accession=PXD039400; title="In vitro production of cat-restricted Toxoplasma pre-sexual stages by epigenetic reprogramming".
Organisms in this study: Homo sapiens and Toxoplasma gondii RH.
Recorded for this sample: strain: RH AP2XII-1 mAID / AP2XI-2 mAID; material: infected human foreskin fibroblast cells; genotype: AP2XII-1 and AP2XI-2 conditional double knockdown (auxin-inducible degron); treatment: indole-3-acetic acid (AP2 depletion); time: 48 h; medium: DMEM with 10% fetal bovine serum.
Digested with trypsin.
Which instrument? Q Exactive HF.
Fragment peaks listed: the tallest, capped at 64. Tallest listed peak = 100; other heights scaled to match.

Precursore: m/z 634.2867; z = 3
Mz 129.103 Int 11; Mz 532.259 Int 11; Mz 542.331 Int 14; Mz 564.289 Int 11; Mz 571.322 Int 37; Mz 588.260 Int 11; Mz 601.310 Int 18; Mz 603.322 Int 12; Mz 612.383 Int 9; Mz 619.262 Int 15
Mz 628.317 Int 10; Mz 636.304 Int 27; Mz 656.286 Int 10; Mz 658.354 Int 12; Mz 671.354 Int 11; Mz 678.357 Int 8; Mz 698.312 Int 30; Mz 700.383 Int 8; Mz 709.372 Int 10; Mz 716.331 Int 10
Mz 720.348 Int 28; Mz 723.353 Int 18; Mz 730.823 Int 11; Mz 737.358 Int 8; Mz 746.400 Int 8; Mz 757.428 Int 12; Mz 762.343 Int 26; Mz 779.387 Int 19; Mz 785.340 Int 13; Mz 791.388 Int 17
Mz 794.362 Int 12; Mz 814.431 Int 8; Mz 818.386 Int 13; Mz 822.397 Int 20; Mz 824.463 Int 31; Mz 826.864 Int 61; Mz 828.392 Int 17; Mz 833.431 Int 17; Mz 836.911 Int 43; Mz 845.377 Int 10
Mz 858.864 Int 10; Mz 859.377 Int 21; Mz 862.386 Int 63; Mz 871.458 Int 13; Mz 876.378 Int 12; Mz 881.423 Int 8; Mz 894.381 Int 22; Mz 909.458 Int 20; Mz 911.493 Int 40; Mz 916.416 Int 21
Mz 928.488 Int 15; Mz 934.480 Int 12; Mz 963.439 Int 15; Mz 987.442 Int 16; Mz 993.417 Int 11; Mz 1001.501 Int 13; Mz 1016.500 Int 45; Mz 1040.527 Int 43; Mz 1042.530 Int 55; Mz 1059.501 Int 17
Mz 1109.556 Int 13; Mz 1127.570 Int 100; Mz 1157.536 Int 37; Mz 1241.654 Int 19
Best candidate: LAEQAERYDEM[+15.9949]AEAMK, 0.35 or LAEQAERYDEMAEAM[+15.9949]K, 0.25
Too few site-determining ions to place the modification firmly.
Ion assignments under the best match: y15-CH4SO^2+ at 862.386, y14-CH4SO^2+ at 826.864, y15^2+ at 894.381, y13-H2O^2+ at 785.340, y8-CH4SO at 876.378, y1-H2O at 129.103, y14^2+ at 858.864